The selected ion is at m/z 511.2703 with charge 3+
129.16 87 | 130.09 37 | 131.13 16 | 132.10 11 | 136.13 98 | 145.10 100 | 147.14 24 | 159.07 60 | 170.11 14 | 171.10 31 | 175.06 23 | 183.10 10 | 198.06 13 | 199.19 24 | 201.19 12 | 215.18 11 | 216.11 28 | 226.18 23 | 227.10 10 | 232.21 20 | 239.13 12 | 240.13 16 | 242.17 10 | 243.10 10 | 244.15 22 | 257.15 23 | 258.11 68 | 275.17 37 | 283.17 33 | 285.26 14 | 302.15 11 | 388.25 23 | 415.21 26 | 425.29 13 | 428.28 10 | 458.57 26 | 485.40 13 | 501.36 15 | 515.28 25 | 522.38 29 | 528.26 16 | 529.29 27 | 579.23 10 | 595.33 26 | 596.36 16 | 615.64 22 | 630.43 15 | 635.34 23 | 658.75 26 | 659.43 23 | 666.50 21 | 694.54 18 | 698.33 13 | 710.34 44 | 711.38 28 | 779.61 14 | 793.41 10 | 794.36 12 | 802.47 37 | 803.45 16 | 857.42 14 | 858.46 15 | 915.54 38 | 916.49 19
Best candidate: SGASADKLGDELIQK [0.99]
Error: +0.1 ppm | Share of listed intensity explained: 36% | Bond coverage: 11 of 14 | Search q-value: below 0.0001 | Protein: AMP-dependent synthetase and ligase (MSMEI_5255, I7FS83) | Order not fixed by the main ion series: S1-G2, A5-D6, G9-D10
Interpreted peaks:
129.16,y(1)-H2O
145.10,b(2)
147.14,y(1)
198.06,b(3)-H2O
216.11,b(3)
257.15,y(2)-H2O
275.17,y(2)
388.25,y(3)
458.57,y(8)²⁺
501.36,y(4)
522.38,y(9)²⁺
615.64,y(11)²⁺
630.43,y(5)
694.54,y(13)²⁺
802.47,y(7)
803.45,y(7) iso1
915.54,y(8)
916.49,y(8) iso1

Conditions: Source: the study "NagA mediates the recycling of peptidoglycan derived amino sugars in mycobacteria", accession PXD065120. The sample analysed here came from Mycolicibacterium smegmatis. The sample: material: whole cells; medium: Middlebrook 7H9; time: mid-exponential phase (OD600 0.8); genotype: wild type. Enzyme used for proteolysis: trypsin. Mass spectrometer used: Orbitrap Fusion. Fragment tolerance: 0.5 m/z.